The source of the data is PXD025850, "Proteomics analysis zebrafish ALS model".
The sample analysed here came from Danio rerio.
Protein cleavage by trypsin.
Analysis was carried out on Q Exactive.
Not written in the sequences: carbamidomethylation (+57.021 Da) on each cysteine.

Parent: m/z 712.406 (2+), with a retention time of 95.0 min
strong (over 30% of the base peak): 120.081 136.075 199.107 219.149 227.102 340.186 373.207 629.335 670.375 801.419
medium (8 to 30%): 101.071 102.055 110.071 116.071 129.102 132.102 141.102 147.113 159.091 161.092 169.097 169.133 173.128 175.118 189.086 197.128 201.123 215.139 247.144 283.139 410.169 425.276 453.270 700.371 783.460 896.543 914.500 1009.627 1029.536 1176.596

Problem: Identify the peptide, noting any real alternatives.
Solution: STPELILPSLPEK
Confidence in the match: 99%

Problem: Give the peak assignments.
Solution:
| m/z | ion |
|---|---|
| 102.055 | imm. E |
| 129.102 | y1-H2O |
| 147.113 | y1 |
| 161.092 | a2 |
| 189.086 | b2 |
| 340.186 | internal PEL |
| 373.207 | y3 |
| 453.270 | internal PELI |
| 670.375 | y6 |
| 783.460 | y7 |
| 896.543 | y8 |
| 1009.627 | y9 |
Another precursor seems to contribute: VFFDLTAGGSPVGR (2+, m/z 711.87): y1 175.118, b2 247.144, y7 629.335, y8 700.371, y9 801.419, y10 914.500, y11 1029.536, y12 1176.596